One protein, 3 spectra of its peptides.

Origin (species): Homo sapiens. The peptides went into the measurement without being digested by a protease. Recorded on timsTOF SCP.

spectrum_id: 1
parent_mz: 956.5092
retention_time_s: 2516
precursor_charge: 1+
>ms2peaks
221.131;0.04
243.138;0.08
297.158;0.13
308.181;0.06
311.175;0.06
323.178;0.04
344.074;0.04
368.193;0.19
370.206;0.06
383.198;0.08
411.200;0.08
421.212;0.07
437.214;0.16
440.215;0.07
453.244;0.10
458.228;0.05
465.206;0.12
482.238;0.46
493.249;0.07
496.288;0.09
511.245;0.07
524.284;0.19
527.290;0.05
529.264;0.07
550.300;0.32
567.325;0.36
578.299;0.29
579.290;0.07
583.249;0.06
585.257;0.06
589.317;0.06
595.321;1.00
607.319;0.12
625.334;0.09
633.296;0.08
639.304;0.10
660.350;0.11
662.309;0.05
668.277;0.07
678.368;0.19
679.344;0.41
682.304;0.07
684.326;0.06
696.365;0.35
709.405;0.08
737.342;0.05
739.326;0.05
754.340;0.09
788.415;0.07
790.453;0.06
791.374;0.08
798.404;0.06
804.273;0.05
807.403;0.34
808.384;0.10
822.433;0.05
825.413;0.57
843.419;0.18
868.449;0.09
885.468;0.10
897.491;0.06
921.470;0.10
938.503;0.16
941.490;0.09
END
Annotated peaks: 589.317: y_5, 660.350: y_6 +A, 788.415: y_7 +Q, 885.468: y_8 +P, 297.158: b_3 +APQ, 368.193: b_4 +A, 482.238: b_5 +N, 595.321: b_6 +L, 696.365: b_7 +T, 825.413: b_8 +E, 243.138: y_2-H2O, 868.449: y_8-NH3, 465.206: b_5-NH3, 578.299: b_6-NH3, 678.368: b_7-H2O, 679.344: b_7-NH3, 807.403: b_8-H2O, 808.384: b_8-NH3, 567.325: a_6, 938.503: parent-H2O, 411.200: internal-PQAN, 458.228: internal-NLTE, 524.284: internal-PQANL, 625.334: internal-PQANLT
Interpretation: APQANLTEL
Match confidence: confident, 99%

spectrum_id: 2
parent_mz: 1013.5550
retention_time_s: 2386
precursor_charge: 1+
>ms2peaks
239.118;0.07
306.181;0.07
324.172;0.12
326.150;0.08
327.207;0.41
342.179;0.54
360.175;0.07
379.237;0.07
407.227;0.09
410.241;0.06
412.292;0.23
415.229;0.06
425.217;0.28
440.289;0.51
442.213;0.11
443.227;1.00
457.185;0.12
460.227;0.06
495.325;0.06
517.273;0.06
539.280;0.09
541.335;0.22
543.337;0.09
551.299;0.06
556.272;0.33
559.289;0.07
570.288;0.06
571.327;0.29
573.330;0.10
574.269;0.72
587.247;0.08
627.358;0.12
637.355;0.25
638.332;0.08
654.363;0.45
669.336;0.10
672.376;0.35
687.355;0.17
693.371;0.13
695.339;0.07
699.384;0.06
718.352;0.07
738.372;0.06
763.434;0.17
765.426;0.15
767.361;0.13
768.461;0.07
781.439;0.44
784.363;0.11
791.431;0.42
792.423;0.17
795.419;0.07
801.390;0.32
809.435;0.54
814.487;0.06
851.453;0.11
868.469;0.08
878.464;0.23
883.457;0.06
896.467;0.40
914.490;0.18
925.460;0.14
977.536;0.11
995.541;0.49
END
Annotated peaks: 342.179: y_3 +HSV, 443.227: y_4 +T, 574.269: y_5 +M, 687.355: y_6 +L, 801.390: y_7 +N, 914.490: y_8 +L, 327.207: b_3 +VLN, 440.289: b_4 +L, 571.327: b_5 +M, 672.376: b_6 +T, 809.435: b_7 +H, 896.467: b_8 +S, 324.172: y_3-H2O, 425.217: y_4-H2O, 669.336: y_6-H2O, 784.363: y_7-NH3, 654.363: b_6-H2O, 791.431: b_7-H2O, 792.423: b_7-NH3, 878.464: b_8-H2O, 412.292: a_4, 543.337: a_5, 781.439: a_7, 868.469: a_8, 995.541: parent-H2O, 239.118: internal-TH, 326.150: internal-THS, 457.185: internal-MTHS, 460.227: internal-NLMT
Interpretation: VLNLMTHSV
Match confidence: confident, 99%

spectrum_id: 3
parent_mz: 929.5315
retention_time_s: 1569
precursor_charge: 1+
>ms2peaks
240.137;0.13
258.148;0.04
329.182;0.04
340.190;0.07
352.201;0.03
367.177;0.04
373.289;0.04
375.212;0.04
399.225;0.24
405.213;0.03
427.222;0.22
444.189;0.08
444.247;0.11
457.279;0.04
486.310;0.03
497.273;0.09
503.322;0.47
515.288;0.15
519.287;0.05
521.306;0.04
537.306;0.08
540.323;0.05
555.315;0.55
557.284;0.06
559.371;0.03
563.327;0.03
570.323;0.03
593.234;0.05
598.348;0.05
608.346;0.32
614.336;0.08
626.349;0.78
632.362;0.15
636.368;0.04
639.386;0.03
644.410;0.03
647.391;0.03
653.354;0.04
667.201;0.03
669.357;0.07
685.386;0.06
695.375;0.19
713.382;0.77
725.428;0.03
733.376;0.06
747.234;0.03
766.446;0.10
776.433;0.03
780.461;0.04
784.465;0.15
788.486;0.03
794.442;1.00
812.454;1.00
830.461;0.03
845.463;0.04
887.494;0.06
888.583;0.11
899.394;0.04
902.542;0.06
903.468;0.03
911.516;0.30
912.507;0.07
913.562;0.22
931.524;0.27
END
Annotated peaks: 503.322: y_5, 632.362: y_6 +E, 427.222: b_4, 555.315: b_5 +K, 626.349: b_6 +A, 713.382: b_7 +S, 812.454: b_8 +V, 537.306: b_5-H2O, 608.346: b_6-H2O, 695.375: b_7-H2O, 794.442: b_8-H2O, 399.225: a_4, 598.348: a_6, 685.386: a_7, 784.465: a_8, 911.516: parent-H2O, 912.507: parent-NH3, 240.137: internal-EK-H2O, 258.148: internal-EK, 329.182: internal-EKA, 340.190: internal-PLE
Interpretation: SPLEKASVV
Match confidence: confident, 99%

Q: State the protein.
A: Cystic fibrosis transmembrane conductance regulator (CFTR, P13569).

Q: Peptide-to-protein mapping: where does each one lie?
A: SPLEKASVV (4-12), VLNLMTHSV (769-777), APQANLTEL (797-805).

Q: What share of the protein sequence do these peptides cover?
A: 2% coverage, from 27 of 1480 residues.